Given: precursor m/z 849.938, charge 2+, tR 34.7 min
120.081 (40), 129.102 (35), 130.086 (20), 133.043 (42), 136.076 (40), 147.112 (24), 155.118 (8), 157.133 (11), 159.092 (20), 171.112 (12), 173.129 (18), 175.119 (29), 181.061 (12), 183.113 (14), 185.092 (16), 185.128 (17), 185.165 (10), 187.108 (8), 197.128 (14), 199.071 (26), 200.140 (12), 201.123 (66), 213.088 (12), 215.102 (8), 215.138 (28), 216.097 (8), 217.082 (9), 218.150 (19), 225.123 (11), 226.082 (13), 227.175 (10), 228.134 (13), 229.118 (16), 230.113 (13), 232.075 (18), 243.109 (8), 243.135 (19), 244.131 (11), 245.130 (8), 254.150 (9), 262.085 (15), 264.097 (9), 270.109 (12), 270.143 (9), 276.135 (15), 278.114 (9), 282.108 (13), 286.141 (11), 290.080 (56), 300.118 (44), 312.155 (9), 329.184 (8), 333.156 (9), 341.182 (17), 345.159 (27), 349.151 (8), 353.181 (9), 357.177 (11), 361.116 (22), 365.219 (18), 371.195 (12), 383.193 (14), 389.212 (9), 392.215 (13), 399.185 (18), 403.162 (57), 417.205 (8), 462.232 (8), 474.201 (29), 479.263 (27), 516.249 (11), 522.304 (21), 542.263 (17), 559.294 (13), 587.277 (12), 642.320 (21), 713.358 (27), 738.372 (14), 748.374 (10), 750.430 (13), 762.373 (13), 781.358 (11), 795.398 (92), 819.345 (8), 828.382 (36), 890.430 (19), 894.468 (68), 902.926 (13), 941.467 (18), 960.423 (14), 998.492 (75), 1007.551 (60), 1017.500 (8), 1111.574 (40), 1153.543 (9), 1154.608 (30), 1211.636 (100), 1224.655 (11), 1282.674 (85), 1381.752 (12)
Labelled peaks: 175.119 y1 +R; 522.304 y4 +ALY; 738.372 y6 +SE; 795.398 y7 +G; 894.468 y8 +V; 1007.551 y9 +L; 1154.608 y10 +F; 1211.636 y11 +G; 1282.674 y12 +A; 1381.752 y13 +V; 217.082 b2 +ES; 417.205 b4 +TV; 199.071 b2-H2O; 300.118 b3-H2O; 399.185 b4-H2O; 228.134 int VAG; 244.131 int VGS; 276.135 int AGF; 329.184 int TVAG; 120.081 F immonium; 136.076 Y immonium
Likeliest peptide: ESTVAGFLVGSEALYR
Chance of being right: 99%
PTMs: none | Elemental formula: C76H119N19O25 | Intensity explained: 35% | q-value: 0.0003 | Source protein: Glucan 1,3-beta-glucosidase (BGL2, P15703) | Residues: 113-128 | Species: Saccharomyces cerevisiae | Measured neutral mass: 1697.861 Da

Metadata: The sample material stems from Saccharomyces cerevisiae. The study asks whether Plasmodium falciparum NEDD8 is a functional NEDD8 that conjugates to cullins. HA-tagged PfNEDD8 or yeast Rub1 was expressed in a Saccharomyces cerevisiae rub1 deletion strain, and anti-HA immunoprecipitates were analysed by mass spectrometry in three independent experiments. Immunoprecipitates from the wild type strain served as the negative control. Experimental condition: strain: BY4741; material: anti-HA immunoprecipitate of cell lysate; genotype: rub1 deletion expressing HA-tagged yeast Rub1; treatment: anti-HA immunoprecipitation; medium: YPD; extract: in-gel tryptic digest. Digested with trypsin. Acquisition details: instrument Q Exactive HF, fragmentation HCD.